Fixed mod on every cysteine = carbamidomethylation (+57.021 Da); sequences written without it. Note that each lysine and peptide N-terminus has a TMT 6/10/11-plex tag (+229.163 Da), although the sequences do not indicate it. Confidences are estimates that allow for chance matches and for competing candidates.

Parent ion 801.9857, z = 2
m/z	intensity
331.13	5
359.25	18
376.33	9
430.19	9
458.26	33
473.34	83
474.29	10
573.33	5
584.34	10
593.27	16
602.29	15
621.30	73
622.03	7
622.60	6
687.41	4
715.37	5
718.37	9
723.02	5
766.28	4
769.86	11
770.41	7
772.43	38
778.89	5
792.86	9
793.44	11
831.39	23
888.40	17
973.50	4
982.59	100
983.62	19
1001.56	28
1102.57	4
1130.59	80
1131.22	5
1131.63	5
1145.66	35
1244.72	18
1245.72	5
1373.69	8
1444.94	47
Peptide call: EVYPIGIEPK (almost certain, 99%)
Molecular formula: C70[13C]8H125N13[15N]2O20 | Precursor error: +8.4 ppm | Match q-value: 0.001 | Species: Escherichia coli | Neutral mass: 1601.957 Da | Peptide ends: one end was not made by the enzyme
Fragment ions: 331.13: a1; 359.25: b1 or y1-NH3; 376.33: y1; 430.19: a2; 458.26: b2; 473.34: y2; 474.29: y2 iso1; 573.33: y8²⁺; 584.34: y3-H2O; 593.27: a3; 602.29: y3; 621.30: b3; 715.37: y4; 718.37: b4; 772.43: y5; 792.86: prec-H2O²⁺; 831.39: b5; 888.40: b6; 973.50: a7; 982.59: y7; 983.62: y7 iso1; 1001.56: b7; 1102.57: a8; 1130.59: b8; 1145.66: y8; 1244.72: y9; 1245.72: y9 iso1

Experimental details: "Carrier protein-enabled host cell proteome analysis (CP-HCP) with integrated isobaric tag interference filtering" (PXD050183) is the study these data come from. The sample was obtained from Escherichia coli. The sample: strain: DH5-alpha; material: cell lysate digest; medium: LB broth. Peptides were produced with trypsin as the protease. Fragmentation: CID; instrument: Orbitrap Fusion. Fragment tolerance: 0.5 m/z.